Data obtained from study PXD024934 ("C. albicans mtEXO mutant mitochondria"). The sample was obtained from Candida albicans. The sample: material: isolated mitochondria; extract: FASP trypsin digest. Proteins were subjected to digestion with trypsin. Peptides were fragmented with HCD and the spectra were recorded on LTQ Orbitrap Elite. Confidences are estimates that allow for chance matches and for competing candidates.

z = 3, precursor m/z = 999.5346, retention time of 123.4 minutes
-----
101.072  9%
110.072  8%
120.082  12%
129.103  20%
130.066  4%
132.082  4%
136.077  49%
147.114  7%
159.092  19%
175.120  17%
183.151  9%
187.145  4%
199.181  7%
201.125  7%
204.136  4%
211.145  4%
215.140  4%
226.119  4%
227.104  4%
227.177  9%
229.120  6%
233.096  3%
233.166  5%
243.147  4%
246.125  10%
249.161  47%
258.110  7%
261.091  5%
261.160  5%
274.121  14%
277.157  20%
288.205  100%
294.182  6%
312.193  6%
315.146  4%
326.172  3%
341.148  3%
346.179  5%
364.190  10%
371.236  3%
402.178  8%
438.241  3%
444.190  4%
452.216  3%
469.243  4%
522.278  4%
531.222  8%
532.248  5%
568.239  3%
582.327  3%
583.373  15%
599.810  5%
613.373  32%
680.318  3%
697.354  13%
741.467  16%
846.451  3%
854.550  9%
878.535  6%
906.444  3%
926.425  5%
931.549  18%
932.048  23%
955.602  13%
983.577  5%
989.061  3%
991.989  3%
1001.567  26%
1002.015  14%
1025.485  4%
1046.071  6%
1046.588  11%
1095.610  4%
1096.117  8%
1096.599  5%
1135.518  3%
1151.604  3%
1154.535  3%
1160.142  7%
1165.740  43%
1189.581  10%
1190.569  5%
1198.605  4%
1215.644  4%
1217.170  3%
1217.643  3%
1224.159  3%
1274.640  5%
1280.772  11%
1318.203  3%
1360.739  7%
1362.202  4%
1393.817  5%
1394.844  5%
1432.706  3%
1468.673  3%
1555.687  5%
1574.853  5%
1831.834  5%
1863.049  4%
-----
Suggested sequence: YISWQEVNDPENKLDPITIKPIDIR
Probability correct: 0.99
Modifications: none
Calculated monoisotopic mass: 2995.5655 Da
Bonds covered: 16 of 24
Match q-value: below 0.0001
Neutral mass: 2995.582 Da
Fragment matches: 101.072 is immonium Q, 136.077 is immonium Y, 159.092 is immonium W, 175.120 is y1, 183.151 is int. PI-28, 187.145 is int. IT-28, 201.125 is int. IS, 211.145 is int. PI, 215.140 is int. IT, 227.104 is int. PE, 229.120 is int. EV, 243.147 is int. NK, 246.125 is int. SW-28, 249.161 is a2, 258.110 is int. QE, 274.121 is int. SW, 277.157 is b2, 288.205 is y2, 294.182 is int. PIT-18, 312.193 is int. PIT, 315.146 is int. WQ, 326.172 is int. LDP, 341.148 is int. PEN, 346.179 is b3-18, 364.190 is b3, 371.236 is y6^2+, 402.178 is int. SWQ, 444.190 is int. WQE, 469.243 is int. PENK, 531.222 is int. SWQE, 582.327 is int. PENKL, 583.373 is y10^2+, 613.373 is y5, 697.354 is int. PENKLD, 741.467 is y6, 854.550 is y7, 906.444 is b7, 931.549 is y16^2+, 932.048 is y16^2+ isotope, 955.602 is y8, 989.061 is y17^2+, 1046.071 is y18^2+, 1095.610 is y19^2+, 1096.117 is y19^2+ isotope, 1135.518 is b9, 1160.142 is y20^2+, 1165.740 is y10, 1215.644 is y21-17^2+, 1224.159 is y21^2+, 1280.772 is y11, 1360.739 is y23^2+